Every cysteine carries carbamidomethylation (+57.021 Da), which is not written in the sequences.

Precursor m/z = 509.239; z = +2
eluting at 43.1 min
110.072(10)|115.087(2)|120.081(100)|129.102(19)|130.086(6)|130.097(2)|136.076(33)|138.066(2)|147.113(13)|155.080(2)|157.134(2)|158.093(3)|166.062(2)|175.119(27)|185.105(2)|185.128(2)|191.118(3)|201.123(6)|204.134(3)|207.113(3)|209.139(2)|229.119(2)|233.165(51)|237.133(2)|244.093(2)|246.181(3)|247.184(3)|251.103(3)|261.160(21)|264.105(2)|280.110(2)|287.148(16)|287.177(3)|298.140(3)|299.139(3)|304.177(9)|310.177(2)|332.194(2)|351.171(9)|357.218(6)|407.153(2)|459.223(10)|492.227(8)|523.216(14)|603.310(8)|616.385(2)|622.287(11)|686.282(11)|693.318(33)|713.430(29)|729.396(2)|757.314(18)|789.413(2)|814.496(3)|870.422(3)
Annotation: [(120.081, "imm(F)"), (233.165, "a2"), (136.076, "imm(Y)"), (693.318, "y7-64"), (261.160, "b2"), (129.102, "y1-18"), (757.314, "y7"), (523.216, "y5"), (147.113, "y1"), (622.287, "y6-64"), (686.282, "y6"), (459.223, "y5-64"), (351.171, "y3"), (130.086, "y1-17"), (204.134, "y2"), (157.134, "internal LA-28"), (407.153, "internal AYGD"), (332.194, "b3"), (185.128, "internal LA")]
Peptide: FLAYGDM(ox)GK
Match probability: 99%
Molecular formula: C46H68N10O14S
Theoretical neutral mass: 1016.4637 Da
Matched intensity: 66%
Protein: Purple acid phosphatase (A0A3Q7EGU6)
Location: 1135-1143
Taxon: Solanum lycopersicum
Measured neutral mass: 1016.463 Da
Order taken from the database: F1-L2, G5-D6

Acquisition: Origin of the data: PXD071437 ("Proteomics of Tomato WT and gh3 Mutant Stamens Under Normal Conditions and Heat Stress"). Biological source: Solanum lycopersicum. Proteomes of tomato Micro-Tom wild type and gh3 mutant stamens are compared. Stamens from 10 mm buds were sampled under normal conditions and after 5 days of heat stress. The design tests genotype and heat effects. Experimental condition: strain: Micro-Tom; material: stamens from 10 mm floral buds. The protease used was trypsin. Recorded on Q Exactive.